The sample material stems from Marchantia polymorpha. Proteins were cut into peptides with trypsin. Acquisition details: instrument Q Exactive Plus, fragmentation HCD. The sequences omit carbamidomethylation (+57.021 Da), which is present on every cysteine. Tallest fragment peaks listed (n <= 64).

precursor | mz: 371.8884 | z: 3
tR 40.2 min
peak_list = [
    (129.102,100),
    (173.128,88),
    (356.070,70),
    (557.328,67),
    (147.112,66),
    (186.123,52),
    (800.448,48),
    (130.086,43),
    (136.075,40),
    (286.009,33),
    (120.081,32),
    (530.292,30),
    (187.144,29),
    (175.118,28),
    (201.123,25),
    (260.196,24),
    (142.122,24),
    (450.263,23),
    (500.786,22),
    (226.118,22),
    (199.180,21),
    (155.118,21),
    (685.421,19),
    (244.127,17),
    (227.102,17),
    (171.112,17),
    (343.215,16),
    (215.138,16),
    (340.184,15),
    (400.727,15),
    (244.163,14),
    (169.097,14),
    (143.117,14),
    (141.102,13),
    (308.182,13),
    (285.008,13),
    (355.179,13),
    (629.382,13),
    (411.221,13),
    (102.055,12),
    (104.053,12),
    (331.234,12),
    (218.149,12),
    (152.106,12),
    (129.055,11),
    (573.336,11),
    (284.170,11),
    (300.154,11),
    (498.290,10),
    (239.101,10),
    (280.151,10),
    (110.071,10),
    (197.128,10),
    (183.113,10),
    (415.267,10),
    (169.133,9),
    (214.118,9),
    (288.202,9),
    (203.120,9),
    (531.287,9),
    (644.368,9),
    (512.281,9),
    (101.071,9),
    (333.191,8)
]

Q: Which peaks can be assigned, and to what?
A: {"y1": 147.112, "y2": 218.149, "y3": 331.234, "y6": 685.421, "y6++": 343.215, "y7": 800.448, "y7++": 400.727, "y8++": 450.263, "y9++": 500.786, "b2": 215.138, "b5": 557.328, "y1-H2O": 129.102, "y1-NH3": 130.086, "y2-NH3": 201.123, "b2-H2O": 197.128, "b4-H2O": 411.221, "a2": 187.144, "internal PEL": 340.184, "imm E": 102.055}

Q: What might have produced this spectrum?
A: LTVDKPELAK - 99%